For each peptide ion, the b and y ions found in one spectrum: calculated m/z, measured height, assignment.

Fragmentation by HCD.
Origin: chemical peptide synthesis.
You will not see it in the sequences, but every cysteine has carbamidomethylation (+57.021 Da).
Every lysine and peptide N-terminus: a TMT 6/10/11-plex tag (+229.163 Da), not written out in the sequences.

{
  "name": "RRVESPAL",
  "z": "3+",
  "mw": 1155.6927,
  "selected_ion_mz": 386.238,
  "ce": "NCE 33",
  "m_z": [132.1019,203.1390,271.6898,300.1918,321.2241,385.7454,429.2614,477.7878,513.3063,954.5682],
  "intensity": [69,2,7,5,4,46,41,53,100,2],
  "assignment": ["y1","y2","b2^2","y3","b3^2","b4^2","b5^2","b6^2","b7^2","b6"]
}

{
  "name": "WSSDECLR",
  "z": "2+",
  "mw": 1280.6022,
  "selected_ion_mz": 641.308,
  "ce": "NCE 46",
  "m_z": [175.1190,288.2030,416.2495,448.2337,503.2816,577.2762,590.3136,692.3032,705.3405,779.3352,834.3831,866.3672,994.4138],
  "intensity": [100,15,27,28,18,53,11,4,93,5,21,11,3],
  "assignment": ["y1","y2","b1","y3","b2","y4","b3","y5","b4","y6","b5","y7","b6"]
}

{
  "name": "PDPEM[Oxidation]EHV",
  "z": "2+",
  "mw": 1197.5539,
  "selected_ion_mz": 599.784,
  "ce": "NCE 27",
  "m_z": [255.1452,384.1878,442.2499,531.2231,541.2448,668.3453,757.3185,815.3807,944.4233],
  "intensity": [32,7,100,6,84,13,46,8,27],
  "assignment": ["y2","y3","b2","y4","b7^2","b4","y6","b5","b6"]
}

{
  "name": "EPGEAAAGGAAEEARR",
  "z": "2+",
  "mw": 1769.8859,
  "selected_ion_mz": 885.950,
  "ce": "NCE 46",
  "m_z": [175.1190,331.2201,359.2128,402.2572,456.2656,513.2870,531.2997,565.2891,642.3297,706.8475,713.3668,784.4039,855.4410,912.4624,916.4595,969.4839,987.4966,1040.5210,1111.5581,1240.6007],
  "intensity": [76,100,84,6,5,6,3,2,16,4,9,7,4,2,1,3,1,2,1,2],
  "assignment": ["y1","y2","b1","y3","b2","b3","y4","y12^2","b4","y15^2","b5","b6","b7","b8","y9","b9","y10","b10","b11","b12"]
}

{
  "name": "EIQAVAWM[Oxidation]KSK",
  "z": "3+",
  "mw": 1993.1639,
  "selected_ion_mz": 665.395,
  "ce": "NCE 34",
  "m_z": [359.2128,376.2757,410.7865,463.3078,472.2969,484.3042,577.3438,600.3555,612.8624,662.3966,671.3926,697.9152,761.9445,766.4390,770.4610,809.9550,818.4865,820.5657,841.4981,967.6011,1027.5774],
  "intensity": [100,44,27,44,51,17,24,50,28,12,67,15,17,10,41,7,18,15,54,3,6],
  "assignment": ["b1","y1","y3^2","y2","b2","y4^2","y5^2","b3","y6^2","y7^2","b4","y8^2","y9^2","b9^2","b5","b10^2","y10^2","y3","b6","y4","b7"]
}

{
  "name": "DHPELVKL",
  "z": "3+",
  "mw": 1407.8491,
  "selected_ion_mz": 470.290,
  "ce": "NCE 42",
  "m_z": [241.6317,290.1581,345.1971,354.6794,411.2214,482.2561,489.3598,588.4282,701.5123,708.3514,830.5549],
  "intensity": [9,3,100,20,1,94,38,20,11,5,4],
  "assignment": ["b2^2","b3^2","b1","b4^2","b5^2","b2","y2","y3","y4","b4","y5"]
}

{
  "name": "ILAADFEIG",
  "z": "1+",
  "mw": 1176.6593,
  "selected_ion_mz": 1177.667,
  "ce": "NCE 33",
  "m_z": [343.2543,456.3383,527.3754,598.4125,713.4395,860.5079,989.5505,1102.6345],
  "intensity": [52,58,54,31,100,29,73,20],
  "assignment": ["b1","b2","b3","b4","b5","b6","b7","b8"]
}

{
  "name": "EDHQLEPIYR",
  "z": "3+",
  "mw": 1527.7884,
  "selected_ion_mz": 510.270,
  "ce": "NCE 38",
  "m_z": [175.1190,274.6632,306.1530,338.1823,339.1845,359.2128,370.1823,426.7243,451.2664,474.2397,491.2456,548.3191,611.2986,677.3617,739.3572,790.4457,918.5043],
  "intensity": [26,8,20,15,2,8,71,7,10,88,5,100,70,22,6,32,6],
  "assignment": ["y1","y4^2","b3^2","y2","y5^2","b1","b4^2","b5^2","y3","b2","b6^2","y4","b3","y5","b4","y6","y7"]
}

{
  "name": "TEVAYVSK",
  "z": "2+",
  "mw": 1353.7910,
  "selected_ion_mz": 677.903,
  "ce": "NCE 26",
  "m_z": [376.2757,460.2605,463.3078,559.3289,562.3762,630.3660,725.4395,793.4293,796.4766,892.4977,895.5450,979.5298,1024.5876],
  "intensity": [46,78,89,100,66,95,86,55,85,52,52,16,48],
  "assignment": ["y1","b2","y2","b3","y3","b4","y4","b5","y5","b6","y6","b7","y7"]
}

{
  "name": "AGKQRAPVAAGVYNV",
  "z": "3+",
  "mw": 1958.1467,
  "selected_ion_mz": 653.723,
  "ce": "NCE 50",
  "m_z": [118.0863,232.1292,301.2073,358.2470,422.2763,500.3268,535.8454,584.3718,633.9059,669.4245,704.9431,715.4867,733.4538,843.5453,1266.8047],
  "intensity": [19,27,20,11,13,33,11,19,61,100,62,7,86,12,7],
  "assignment": ["y1","y2","b1","b3^2","b4^2","b5^2","b6^2","b7^2","b8^2","b9^2","b10^2","b3","b11^2","b4","b8"]
}

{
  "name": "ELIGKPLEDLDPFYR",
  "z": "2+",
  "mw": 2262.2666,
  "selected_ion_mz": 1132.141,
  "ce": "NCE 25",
  "m_z": [175.1190,359.2128,472.2969,582.3035,585.3809,810.4145,811.4430,839.9537,841.4925,896.4958,925.4414,953.0378,999.6603,1045.0847,1264.6208,1338.8397,1453.8667,1678.9001,1681.9777],
  "intensity": [3,1,3,100,4,13,4,3,1,1,4,6,11,1,9,2,10,2,45],
  "assignment": ["y1","b1","b2","y4","b3","y6","y11^2","y12^2","b11^2","y13^2","y7","y14^2","b5","b14^2","y10","b8","b9","y12","b11"]
}